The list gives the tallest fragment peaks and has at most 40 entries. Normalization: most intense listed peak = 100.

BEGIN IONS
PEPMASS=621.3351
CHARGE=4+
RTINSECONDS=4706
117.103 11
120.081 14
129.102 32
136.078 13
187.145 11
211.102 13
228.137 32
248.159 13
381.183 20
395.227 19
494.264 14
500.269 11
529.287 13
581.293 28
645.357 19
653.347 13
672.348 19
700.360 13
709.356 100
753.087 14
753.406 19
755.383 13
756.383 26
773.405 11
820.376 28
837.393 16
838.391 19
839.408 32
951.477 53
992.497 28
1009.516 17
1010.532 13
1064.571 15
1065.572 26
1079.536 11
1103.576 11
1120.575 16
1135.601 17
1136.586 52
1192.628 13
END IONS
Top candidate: VQLEREISTYKALLEGAGEFTK, probable, 90%
Chemical formula: C111H180N28O36
Monoisotopic mass: 2481.3115 Da
Matched intensity: 45%
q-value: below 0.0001
Measured neutral mass: 2481.311 Da
Stretches of unproven order: V1-Q2, L3-K11, G16-A17, G18-E19, T21-K22
Identified fragments: 120.081 (immonium F), 129.102 (y1-18), 136.078 (immonium Y), 228.137 (b2), 248.159 (y2), 395.227 (y3), 581.293 (y5), 709.356 (y7), 820.376 (y8-18), 838.391 (y8), 951.477 (y9), 1064.571 (y10), 1135.601 (y11)

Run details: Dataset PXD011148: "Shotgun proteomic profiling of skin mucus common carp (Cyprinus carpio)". The biological source of the sample is Cyprinus carpio. The sample: material: skin mucus; treatment: non-exposed control; group: non-exposed control. Cleaved with trypsin. The mass spectrometer was TripleTOF 5600.